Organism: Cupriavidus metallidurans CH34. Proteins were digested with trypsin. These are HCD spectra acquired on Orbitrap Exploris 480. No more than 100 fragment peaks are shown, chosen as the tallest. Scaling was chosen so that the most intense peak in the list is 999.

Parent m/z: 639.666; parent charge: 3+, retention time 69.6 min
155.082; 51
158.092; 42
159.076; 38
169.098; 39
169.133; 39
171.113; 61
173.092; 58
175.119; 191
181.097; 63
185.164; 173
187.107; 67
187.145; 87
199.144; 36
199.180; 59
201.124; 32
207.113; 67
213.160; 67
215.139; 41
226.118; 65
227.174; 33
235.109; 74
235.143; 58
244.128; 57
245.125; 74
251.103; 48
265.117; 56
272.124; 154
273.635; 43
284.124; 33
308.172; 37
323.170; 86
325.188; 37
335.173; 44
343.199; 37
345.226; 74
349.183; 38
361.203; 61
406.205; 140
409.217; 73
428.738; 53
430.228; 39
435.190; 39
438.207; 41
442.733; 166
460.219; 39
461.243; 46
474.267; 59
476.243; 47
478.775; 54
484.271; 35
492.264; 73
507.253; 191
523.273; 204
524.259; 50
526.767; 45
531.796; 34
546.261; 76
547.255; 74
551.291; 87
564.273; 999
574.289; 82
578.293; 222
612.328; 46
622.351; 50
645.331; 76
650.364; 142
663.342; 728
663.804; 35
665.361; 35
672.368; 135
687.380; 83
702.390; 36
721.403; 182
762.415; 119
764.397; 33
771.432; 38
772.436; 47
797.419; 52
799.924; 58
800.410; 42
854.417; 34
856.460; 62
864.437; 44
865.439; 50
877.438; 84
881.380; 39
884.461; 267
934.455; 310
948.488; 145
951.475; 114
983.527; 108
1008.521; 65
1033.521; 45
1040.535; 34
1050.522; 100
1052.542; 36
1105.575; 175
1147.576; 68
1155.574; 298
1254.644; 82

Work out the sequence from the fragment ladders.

A precursor at m/z 639.666 with charge 3+ means a neutral mass of 1915.976 Da.

The y-ion series, read from the C-terminus, with a start of 19.018 (water plus a proton):
y1 175.119: +156.101 = R
y3 349.183: +174.064 = a gap consistent with S + S
y4 406.205: +57.022 = G
y5 507.253: +101.048 = T
y6 564.273: +57.020 = G
y7 663.342: +99.069 = V
y8 762.415: +99.073 = V
y9 877.438: +115.023 = D
y10 934.455: +57.017 = G
y11 1033.521: +99.066 = V
From the last y ion to the intact peptide (MH+): 883.46 = a gap that this step does not resolve

b ions: N-terminus first, starting mass one proton (1.007):
b2 244.128: +243.121 = a gap that fits D + K, or G + W, or R + S (order open)
b4 438.207: +194.079 = a gap that fits G + H (order open)
b5 551.291: +113.084 = L/I
b6 650.364: +99.073 = V
b7 721.403: +71.039 = A
b8 884.461: +163.058 = Y
b9 983.527: +99.066 = V
b10 1040.535: +57.008 = G
b11 1155.574: +115.039 = D
b12 1254.644: +99.070 = V

Result: [243.121 Da][194.079 Da]LVAYVGDVVGTG[174.064 Da]R, incomplete where a mass is shown. I and L are not distinguished.

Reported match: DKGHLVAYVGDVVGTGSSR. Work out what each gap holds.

- DK: calculated 243.122, observed 243.121
- GH: calculated 194.080, observed 194.079
- SS: calculated 174.064, observed 174.064
Peptide mass: 1915.975 Da (calculated).

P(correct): 99%
Ions assigned: {"y1-NH3": 158.092, "int(GT)": 159.076, "int(VA)": 171.113, "y1": 175.119, "int(LV-CO)": 185.164, "int(VV)": 199.144, "int(AY-CO)": 207.113, "int(LV)": 213.160, "b2-H2O": 226.118, "int(AY)": 235.109, "b2": 244.128, "y2-NH3": 245.125, "int(VGD)": 272.124, "y6-H2O^2": 273.635, "b3-NH3": 284.124, "int(GHL)": 308.172, "y7-H2O^2": 323.170, "y3": 349.183, "b7^2": 361.203, "y4": 406.205, "int(YVGD)": 435.190, "b4": 438.207, "b8^2": 442.733, "b9^2": 492.264, "y5": 507.253, "y6-H2O": 546.261, "y6-NH3": 547.255, "b5": 551.291, "y6": 564.273, "b11^2": 578.293, "y7-H2O": 645.331, "b6": 650.364, "y7": 663.342, "b7": 721.403, "y8": 762.415, "y16-H2O^2": 799.924, "y16-NH3^2": 800.410, "y9": 877.438, "b8": 884.461, "y10": 934.455, "b9": 983.527, "y11": 1033.521, "b10": 1040.535, "b11": 1155.574, "b12": 1254.644}